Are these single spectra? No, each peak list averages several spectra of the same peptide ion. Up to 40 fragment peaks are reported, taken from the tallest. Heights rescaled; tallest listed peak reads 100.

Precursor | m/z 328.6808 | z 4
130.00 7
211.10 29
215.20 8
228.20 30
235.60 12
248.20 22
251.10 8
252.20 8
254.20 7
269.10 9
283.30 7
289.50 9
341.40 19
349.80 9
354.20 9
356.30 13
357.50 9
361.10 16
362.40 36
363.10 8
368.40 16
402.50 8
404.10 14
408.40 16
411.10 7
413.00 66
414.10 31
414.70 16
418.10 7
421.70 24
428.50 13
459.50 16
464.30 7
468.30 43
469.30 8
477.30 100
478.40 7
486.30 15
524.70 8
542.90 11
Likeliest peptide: ARIEQHLSETK
Reliability: 0.99
Not ruled out: none close
Mods: none
Calculated mass: 1310.6943 Da
Explained intensity: 37%
Backbone bonds with an ion: 7 of 10
From protein: Protein YciE (yciE, P21363)
Residues: 40-50
Residues the ladder does not order: A1-R2, Q5-H6, T10-K11
Fragment matches:
y2	248.20
y4	464.30
y5(2+)	289.50
y7(2+)	421.70
y8(2+)	486.30
y9(2+)	542.90
y9(3+)	362.40
b2	228.20
b3	341.40
b6(2+)	368.40
b8(2+)	468.30
b2-NH3	211.10

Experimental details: The analysed material came from Escherichia coli. Acquired with CID fragmentation. The fragment scans are low resolution (about ±0.5 m/z).